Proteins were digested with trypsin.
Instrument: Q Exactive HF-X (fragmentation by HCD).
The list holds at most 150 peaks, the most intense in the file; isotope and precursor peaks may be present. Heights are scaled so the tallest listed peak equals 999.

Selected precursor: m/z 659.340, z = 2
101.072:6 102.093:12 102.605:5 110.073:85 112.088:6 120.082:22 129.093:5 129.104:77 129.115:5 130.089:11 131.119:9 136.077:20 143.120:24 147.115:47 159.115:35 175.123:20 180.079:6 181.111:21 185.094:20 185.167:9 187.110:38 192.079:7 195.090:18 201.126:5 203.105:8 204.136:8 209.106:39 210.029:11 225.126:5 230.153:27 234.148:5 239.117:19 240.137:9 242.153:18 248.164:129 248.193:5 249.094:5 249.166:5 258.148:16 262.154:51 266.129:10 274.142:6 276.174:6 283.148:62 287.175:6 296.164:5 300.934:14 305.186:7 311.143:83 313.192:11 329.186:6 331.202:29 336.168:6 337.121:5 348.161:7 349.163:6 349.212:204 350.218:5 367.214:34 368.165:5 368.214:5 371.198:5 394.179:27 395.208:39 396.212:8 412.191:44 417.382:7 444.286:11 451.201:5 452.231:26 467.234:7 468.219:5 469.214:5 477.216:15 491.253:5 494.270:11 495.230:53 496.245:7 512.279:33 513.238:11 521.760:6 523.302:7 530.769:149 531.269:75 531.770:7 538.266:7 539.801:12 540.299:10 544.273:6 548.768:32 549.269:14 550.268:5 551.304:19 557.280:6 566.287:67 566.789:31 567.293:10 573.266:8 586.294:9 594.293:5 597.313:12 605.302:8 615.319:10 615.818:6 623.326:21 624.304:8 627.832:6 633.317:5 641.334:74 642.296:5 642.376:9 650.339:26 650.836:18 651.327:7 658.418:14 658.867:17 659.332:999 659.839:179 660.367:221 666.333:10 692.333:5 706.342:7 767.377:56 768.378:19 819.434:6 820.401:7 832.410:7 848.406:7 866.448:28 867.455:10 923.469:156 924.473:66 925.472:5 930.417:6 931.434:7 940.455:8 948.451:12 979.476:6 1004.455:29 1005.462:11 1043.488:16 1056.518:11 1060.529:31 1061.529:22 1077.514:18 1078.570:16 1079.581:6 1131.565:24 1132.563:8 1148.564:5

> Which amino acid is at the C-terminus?
Arginine [R].

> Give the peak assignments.
175.12 y(1), 262.15 y(2), 538.27 y(4), 666.33 y(5), 767.38 y(6), 866.45 y(7), 923.47 y(8), 1060.53 y(9), 530.77 y(9) 2+, 1131.57 y(10), 566.29 y(10) 2+, 187.11 b(2), 258.15 b(3), 395.21 b(4), 452.23 b(5), 551.30 b(6), 1056.52 b(10), 521.76 y(9)-H2O 2+, 557.28 y(10)-H2O 2+, 240.14 b(3)-H2O, 159.12 a(2), 230.15 a(3), 367.21 a(4), 523.30 a(6), 650.34 p-H2O 2+, 266.13 internal-AHG, 329.19 internal-VTQ, 101.07 immonium Q, 110.07 immonium H, 112.09 immonium R-NH3, 120.08 immonium F, 129.12 immonium R, 368.21 a(4) M+1, 396.21 b(4) M+1, 531.27 y(9) 2+ M+1, 531.77 y(9) 2+ M+2, 566.79 y(10) 2+ M+1, 567.29 y(10) 2+ M+2, 650.84 p-H2O 2+ M+1, 768.38 y(6) M+1, 867.46 y(7) M+1, 924.47 y(8) M+1, 925.47 y(8) M+2, 1061.53 y(9) M+1, 1132.56 y(10) M+1

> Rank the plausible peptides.
- SVAHGVTQFESR	secure, 99%

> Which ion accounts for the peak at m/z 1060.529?
m/z 1060.529, ion y(9), the last 9 residues (HGVTQFESR), charge 1+.

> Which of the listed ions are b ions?
b2, b3, b4, b5, b6 and b10.

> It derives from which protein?
Alpha-galactosidase (KII88_02205, A0AB35FY71, Leuconostoc gelidum), residues 213 to 224.